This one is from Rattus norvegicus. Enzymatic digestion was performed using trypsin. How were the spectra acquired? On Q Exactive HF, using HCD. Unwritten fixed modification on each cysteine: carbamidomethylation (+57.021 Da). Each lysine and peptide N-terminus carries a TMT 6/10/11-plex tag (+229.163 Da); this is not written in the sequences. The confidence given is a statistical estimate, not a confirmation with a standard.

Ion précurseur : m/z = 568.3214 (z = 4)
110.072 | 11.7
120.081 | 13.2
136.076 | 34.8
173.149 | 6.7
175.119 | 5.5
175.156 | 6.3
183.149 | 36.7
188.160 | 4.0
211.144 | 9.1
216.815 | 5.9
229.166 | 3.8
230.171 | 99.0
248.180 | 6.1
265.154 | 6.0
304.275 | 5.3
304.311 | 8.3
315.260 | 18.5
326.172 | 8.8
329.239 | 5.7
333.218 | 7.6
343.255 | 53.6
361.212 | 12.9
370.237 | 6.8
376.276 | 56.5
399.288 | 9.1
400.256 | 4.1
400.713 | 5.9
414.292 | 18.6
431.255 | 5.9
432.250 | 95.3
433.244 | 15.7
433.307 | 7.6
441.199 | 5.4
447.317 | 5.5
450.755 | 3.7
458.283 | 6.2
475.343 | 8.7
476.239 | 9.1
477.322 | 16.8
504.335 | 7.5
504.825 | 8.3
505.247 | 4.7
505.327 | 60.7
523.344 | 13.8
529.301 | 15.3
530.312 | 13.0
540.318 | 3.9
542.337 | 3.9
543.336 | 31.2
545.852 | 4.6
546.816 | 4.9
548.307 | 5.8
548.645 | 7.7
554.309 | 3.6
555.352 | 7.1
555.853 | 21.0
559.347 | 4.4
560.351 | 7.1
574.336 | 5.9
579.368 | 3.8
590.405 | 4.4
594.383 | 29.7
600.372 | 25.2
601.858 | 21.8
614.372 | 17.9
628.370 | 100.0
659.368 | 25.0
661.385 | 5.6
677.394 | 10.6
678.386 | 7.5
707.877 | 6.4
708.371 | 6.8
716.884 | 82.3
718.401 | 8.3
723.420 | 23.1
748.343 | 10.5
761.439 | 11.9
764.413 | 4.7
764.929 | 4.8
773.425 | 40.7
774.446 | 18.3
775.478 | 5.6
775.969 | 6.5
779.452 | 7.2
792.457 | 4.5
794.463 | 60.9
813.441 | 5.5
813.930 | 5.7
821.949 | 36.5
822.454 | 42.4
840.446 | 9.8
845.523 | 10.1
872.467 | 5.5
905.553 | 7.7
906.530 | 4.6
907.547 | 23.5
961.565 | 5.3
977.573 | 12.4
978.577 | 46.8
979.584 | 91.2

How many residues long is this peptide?
Length: 17 residues.

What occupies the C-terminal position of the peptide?
K (lysine).

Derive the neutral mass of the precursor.
Neutral mass: 2269.256 Da; formula: (m/z − 1.00728) × 4.

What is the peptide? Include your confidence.
MAPVPLDDSNRPASLTK, probability 0.99

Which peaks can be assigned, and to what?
{"628.370": "b4", "230.171": "tag ion", "432.250": "b2", "716.884": "y11^2", "376.276": "y1", "822.454": "y13^2 iso1", "773.425": "y12^2", "821.949": "y13^2", "600.372": "a4", "659.368": "y10^2", "601.858": "y9^2", "477.322": "y2", "529.301": "b3", "361.212": "b1", "845.523": "y6", "326.172": "int PLD", "548.645": "y13^3 iso1", "333.218": "a1", "708.371": "y11-NH3^2", "707.877": "y11-H2O^2", "548.307": "y13^3", "813.441": "y13-NH3^2", "441.199": "int PLDD", "764.413": "y12-H2O^2", "590.405": "y3"}

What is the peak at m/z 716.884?
At m/z 716.884: y11^2, corresponding to the last 11 residues (DDSNRPASLTK), charge 2+.

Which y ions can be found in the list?
y1, y2, y3, y6, y9, y10, y11, y12 and y13.

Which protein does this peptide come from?
Mitochondrial fission regulator (Q7TP73), residues 692 to 708; number of other genes with the same peptide: 1.